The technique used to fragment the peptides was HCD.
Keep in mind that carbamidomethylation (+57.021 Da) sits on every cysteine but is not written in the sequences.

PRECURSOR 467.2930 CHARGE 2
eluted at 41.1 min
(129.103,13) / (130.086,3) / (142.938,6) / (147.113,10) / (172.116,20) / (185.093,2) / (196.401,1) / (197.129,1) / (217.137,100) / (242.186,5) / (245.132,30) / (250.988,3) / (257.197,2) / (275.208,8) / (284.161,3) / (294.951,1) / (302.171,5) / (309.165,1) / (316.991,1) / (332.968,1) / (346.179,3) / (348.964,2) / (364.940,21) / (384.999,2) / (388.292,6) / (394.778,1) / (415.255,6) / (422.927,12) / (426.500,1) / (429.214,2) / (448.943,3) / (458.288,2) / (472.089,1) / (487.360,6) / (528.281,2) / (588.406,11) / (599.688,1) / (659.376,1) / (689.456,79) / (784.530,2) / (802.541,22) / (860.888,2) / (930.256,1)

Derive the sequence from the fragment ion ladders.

At charge 2+, a precursor m/z of 467.2930 gives a neutral mass of 932.571 Da.

y ions read from the C-terminal end; the starting point is water plus a proton (19.018):
y1 147.113: +128.095 = K
y2 275.208: +128.095 = K
y3 388.292: +113.084 = L/I
y4 487.360: +99.068 = V
y5 588.406: +101.046 = T
y6 689.456: +101.050 = T
y7 802.541: +113.085 = L/I
Whole peptide (MH+) minus the last y ion: 131.04 = M

The b series is read from the N-terminus and starts from a proton (1.007):
b2 245.132: +244.125 = tentatively F + P, or L/I + M, order unknown
b3 346.179: +101.047 = T
b ion 659.376: +313.197 = unidentified residues
Gap from the last b ion to MH+ - H2O: 256.19 = possibly K + K

Peptide match MLTTVIKK; calc. mass 932.573 Da. The ladders do not distinguish L from I.

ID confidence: very strong
Interpreted peaks: 129.103 y1-H2O, 130.086 y1-NH3, 147.113 y1, 217.137 a2, 242.186 internal-IK, 245.132 b2, 257.197 y2-H2O, 275.208 y2, 284.161 internal-TTV-H2O, 302.171 internal-TTV, 346.179 b3, 388.292 y3, 415.255 internal-LTTV, 429.214 b4-H2O, 458.288 precursor-H2O 2+, 487.360 y4, 528.281 b5-H2O, 588.406 y5, 659.376 b6, 689.456 y6, 784.530 y7-H2O, 802.541 y7